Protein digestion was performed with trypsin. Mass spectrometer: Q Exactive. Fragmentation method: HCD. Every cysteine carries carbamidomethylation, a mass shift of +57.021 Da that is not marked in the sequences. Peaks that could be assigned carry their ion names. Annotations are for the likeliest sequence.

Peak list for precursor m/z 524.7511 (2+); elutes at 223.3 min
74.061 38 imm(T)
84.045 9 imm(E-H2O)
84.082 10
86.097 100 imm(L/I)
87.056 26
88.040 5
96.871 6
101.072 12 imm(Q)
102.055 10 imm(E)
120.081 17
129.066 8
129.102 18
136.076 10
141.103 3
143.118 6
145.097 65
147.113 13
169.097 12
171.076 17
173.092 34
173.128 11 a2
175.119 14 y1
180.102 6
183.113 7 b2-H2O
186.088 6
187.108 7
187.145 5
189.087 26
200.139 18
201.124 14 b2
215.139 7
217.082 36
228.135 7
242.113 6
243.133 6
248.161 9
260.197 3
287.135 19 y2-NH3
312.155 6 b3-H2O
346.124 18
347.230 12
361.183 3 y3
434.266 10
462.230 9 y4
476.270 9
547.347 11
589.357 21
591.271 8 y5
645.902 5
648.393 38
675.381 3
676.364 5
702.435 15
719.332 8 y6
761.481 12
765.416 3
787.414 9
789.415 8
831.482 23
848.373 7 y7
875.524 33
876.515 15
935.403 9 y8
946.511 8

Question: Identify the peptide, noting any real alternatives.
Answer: LSEQETGER
How sure: 99%
Looks chimeric with: TANITLSVTK [z=2] - y1 147.11 | b2 173.09 | y2 248.16 | y3 347.23 | y5 547.35 | y6 648.39 | y7 761.48 | y8 875.52